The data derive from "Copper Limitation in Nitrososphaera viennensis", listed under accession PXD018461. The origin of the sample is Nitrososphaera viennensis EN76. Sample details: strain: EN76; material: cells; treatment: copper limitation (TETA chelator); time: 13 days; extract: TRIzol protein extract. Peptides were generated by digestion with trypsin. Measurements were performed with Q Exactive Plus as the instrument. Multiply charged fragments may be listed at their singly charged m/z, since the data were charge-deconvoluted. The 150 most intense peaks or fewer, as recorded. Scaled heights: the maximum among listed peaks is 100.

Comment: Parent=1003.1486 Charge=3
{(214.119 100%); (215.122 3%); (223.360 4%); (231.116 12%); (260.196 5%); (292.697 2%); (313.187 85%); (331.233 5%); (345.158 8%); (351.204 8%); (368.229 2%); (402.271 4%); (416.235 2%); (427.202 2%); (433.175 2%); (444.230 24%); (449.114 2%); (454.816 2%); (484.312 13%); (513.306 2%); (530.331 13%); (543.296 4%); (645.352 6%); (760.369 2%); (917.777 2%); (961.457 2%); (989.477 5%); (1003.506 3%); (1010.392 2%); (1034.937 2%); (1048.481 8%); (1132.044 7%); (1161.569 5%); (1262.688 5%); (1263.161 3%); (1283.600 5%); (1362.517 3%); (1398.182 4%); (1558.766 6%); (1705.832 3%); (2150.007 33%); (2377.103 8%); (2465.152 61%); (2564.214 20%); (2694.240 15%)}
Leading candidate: VNVMVSDIGDNASFGPDKLSSNDDQAALK
Probability: 99%
Elemental formula: C126H203N35O48S
Calculated monoisotopic mass: 3006.4240 Da
Error: -0.0 ppm
Matched intensity: 82%
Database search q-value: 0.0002
From protein: PfkB family carbohydrate kinase (NVIE_024230, A0A060HMH5)
Species: Nitrososphaera viennensis
Neutral mass: 3006.424 Da
Order not shown by the fragments: V1-N2, S6-D7, G9-D10, N11-S13, G15-K18, S21-D23, L28-K29
Peak identities: [(214.12, "b(2)+"), (313.19, "b(3)+"), (2465.15, "y(24)+"), (2150.01, "y(21)+"), (444.23, "b(4)+"), (2564.21, "y(25)+"), (530.33, "y(5)+"), (231.12, "internal VM"), (345.16, "internal NVM"), (1048.48, "y(10)+"), (1132.04, "y(22)++"), (1558.77, "y(15)+"), (645.35, "y(6)+"), (989.48, "y(19)++"), (1161.57, "y(11)+"), (331.23, "y(3)+"), (260.20, "y(2)+"), (543.30, "b(5)+"), (402.27, "y(4)+"), (1705.83, "y(16)+"), (215.12, "b(2)+ M+1"), (961.46, "y(9)+"), (427.20, "b(4)-NH3+"), (433.18, "internal MVSD"), (513.31, "y(5)-NH3+")]